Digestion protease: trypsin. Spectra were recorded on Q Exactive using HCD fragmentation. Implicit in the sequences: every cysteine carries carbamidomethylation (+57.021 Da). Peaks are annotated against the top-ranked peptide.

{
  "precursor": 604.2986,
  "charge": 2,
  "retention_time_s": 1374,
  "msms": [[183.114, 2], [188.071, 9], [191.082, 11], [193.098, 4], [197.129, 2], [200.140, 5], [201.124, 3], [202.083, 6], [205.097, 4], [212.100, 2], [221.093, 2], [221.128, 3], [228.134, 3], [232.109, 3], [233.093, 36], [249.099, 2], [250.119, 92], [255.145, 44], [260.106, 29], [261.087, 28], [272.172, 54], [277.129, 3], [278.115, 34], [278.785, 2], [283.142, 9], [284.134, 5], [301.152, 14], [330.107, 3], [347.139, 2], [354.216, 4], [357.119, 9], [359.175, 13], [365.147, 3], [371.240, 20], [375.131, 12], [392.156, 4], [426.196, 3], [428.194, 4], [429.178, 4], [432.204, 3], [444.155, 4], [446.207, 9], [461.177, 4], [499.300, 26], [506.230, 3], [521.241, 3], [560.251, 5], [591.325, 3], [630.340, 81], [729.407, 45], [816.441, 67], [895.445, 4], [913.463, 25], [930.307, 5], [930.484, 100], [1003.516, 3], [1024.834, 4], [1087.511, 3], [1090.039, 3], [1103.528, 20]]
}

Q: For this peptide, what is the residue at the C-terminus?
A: Residue: arginine (R).

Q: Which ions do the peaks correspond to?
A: {"272.172": "y2 +PR", "371.240": "y3 +V", "499.300": "y4 +Q", "630.340": "y5 +M", "729.407": "y6 +V", "816.441": "y7 +S", "930.484": "y8 +N", "278.115": "b2 +NY", "392.156": "b3 +N", "255.145": "y2-NH3", "354.216": "y3-NH3", "913.463": "y8-NH3", "260.106": "b2-H2O", "261.087": "b2-NH3", "375.131": "b3-NH3", "461.177": "b4-H2O", "560.251": "b5-H2O", "250.119": "a2", "197.129": "int VP", "200.140": "int QV-CO", "202.083": "int NS", "228.134": "int QV", "283.142": "int NSV-H2O", "301.152": "int NSV", "359.175": "int VMQ", "365.147": "int YNS", "446.207": "int SVMQ"}

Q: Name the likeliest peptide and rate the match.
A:
* NYNSVMQVPR - almost certain

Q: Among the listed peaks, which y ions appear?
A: y2, y3, y4, y5, y6, y7 and y8.

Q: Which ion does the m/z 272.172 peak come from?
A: The peak at m/z 272.172 belongs to y2, i.e. the last 2 residues (PR), charge 1+.

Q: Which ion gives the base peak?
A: Peak at m/z 930.484, assigned y8: the last 8 residues (NSVMQVPR), charge 1+.